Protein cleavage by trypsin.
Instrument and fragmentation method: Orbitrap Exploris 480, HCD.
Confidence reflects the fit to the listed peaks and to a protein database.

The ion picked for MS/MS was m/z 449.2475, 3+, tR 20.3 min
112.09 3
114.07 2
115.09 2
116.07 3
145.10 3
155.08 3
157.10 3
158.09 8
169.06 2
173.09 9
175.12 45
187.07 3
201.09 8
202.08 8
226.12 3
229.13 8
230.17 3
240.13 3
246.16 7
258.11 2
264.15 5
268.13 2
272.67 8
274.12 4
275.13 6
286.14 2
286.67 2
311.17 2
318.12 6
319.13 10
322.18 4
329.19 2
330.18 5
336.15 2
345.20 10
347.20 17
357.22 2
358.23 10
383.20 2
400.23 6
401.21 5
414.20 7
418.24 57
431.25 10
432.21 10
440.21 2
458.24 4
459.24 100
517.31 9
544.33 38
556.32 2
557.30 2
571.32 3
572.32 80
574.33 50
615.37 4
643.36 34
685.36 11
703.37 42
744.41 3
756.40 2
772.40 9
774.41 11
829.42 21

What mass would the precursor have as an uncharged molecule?
1344.721 Da [(m/z − 1.00728) × 3].

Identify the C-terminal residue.
Arginine, symbol R.

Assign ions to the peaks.
175.12 [y1 +R]; 246.16 [y2 +A]; 347.20 [y3 +T]; 418.24 [y4 +A]; 517.31 [y5 +V]; 574.33 [y6 +G]; 703.37 [y7 +E]; 774.41 [y8 +A]; 345.20 [b1 +[TMT6plex]-D]; 459.24 [b2 +N]; 572.32 [b3 +I]; 643.36 [b4 +A]; 772.40 [b5 +E]; 829.42 [b6 +G]; 158.09 [y1-NH3]; 229.13 [y2-NH3]; 329.19 [y3-H2O]; 330.18 [y3-NH3]; 400.23 [y4-H2O]; 401.21 [y4-NH3]; 556.32 [y6-H2O]; 557.30 [y6-NH3]; 685.36 [y7-H2O]; 756.40 [y8-H2O]; 431.25 [a2]; 544.33 [a3]; 615.37 [a4]; 744.41 [a5]; 145.10 [AT-CO internal]; 155.08 [AT-H2O internal]; 157.10 [GV internal]; 169.06 [EG-H2O internal]; 173.09 [AT internal]; 187.07 [EG internal]; 201.09 [AE internal]; 258.11 [AEG internal]; 268.13 [EGV-H2O internal]; 286.14 [EGV internal]; 112.09 [imm(R-NH3)]; 230.17 [cleaved tag]

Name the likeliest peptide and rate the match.
[TMT6plex]-DNIAEGVATAR
Confidence: 0.99
Other possibilities: n/a